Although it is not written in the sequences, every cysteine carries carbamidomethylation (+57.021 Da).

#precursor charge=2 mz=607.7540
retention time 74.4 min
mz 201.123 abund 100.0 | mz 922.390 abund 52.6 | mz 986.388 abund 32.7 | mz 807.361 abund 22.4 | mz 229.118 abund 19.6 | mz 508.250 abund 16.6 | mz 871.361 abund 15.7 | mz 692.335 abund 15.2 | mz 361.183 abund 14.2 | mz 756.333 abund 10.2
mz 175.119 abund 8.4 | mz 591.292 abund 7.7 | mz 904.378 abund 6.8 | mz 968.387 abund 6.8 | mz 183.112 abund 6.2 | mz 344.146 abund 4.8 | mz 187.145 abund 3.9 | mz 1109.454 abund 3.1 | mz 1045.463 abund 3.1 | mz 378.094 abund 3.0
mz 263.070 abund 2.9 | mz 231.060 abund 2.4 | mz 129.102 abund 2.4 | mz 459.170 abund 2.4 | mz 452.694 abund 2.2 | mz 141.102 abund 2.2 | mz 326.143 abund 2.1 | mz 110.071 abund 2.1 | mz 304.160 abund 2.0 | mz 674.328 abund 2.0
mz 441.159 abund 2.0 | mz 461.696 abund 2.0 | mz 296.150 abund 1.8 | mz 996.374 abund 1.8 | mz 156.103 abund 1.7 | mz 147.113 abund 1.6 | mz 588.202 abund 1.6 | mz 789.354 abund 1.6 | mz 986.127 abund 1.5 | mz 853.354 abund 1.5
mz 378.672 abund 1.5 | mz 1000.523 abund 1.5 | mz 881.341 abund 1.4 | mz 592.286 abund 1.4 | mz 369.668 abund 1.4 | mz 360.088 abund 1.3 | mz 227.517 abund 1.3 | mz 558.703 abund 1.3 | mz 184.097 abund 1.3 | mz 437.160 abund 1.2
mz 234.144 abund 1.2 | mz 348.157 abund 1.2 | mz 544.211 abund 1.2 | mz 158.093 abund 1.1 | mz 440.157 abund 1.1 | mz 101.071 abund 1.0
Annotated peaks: y1-NH3 at 158.093 | y1 at 175.119 | a2 at 201.123 | b2 at 229.118 | DD internal at 231.060 | DM(ox) internal at 263.070 | y5-H2O++ at 296.150 | y2 at 304.160 | b3 at 344.146 | y3 at 361.183 | y6-H2O++ at 369.668 | DDM(ox) internal at 378.094 | y6++ at 378.672 | b4-H2O at 441.159 | b4 at 459.170 | y4 at 508.250 | b5-H2O at 588.202 | y5-H2O at 591.292 | y6-CH4SO at 692.335 | y6 at 756.333 | y7-CH4SO at 807.361 | y7-H2O at 853.354 | y7 at 871.361 | y8-CH4SO at 922.390 | y8-H2O at 968.387 | y8 at 986.388
Shortlist:
1) DLDDM(ox)TFGER (0.99)
Modified residues: oxidation on M5
Formula: C49H75N13O21S
Explained intensity: 85%
Source protein: Respiratory supercomplex factor 1, mitochondrial (RCF1, Q03713)
Measured neutral mass: 1213.493 Da
Residues the ladder does not order: D1-L2, M5-T6

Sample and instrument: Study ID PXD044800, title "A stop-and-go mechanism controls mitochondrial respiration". The origin of the sample is Saccharomyces cerevisiae. Experimental condition: material: mitochondria. Enzyme: trypsin. MS/MS acquired on Orbitrap Exploris 480.